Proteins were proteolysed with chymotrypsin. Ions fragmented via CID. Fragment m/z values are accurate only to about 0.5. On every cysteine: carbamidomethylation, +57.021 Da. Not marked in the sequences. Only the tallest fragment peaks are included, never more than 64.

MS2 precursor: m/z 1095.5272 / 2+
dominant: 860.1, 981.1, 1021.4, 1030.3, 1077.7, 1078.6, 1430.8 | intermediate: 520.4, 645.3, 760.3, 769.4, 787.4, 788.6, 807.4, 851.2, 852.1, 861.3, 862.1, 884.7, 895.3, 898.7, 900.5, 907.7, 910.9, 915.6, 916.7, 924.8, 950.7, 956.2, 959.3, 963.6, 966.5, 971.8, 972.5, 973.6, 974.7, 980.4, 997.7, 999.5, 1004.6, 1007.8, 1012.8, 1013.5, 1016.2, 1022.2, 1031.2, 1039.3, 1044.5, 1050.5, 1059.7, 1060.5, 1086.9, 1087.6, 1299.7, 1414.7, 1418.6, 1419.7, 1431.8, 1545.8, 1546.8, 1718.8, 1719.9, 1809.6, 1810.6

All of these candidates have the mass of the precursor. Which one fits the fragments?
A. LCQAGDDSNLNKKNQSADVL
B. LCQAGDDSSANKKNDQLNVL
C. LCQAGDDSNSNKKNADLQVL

LCQAGDDSNSNKKNADLQVL, labeled C. Looking at matched b and y ions, we get 9 for A, 9 for B and 14 for C.

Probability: 0.99
Ion assignments:
mz,ion
645.3,b6
760.3,b7
895.3,y17(2+)
900.5,y8
916.7,b17(2+)
959.3,y18(2+)
980.4,b18(2+)
1039.3,y19(2+)
1418.6,b13
1419.7,b13 M+1
1430.8,y13
1431.8,y13 M+1
1545.8,y14
1546.8,y14 M+1
1718.8,b16
1719.9,b16 M+1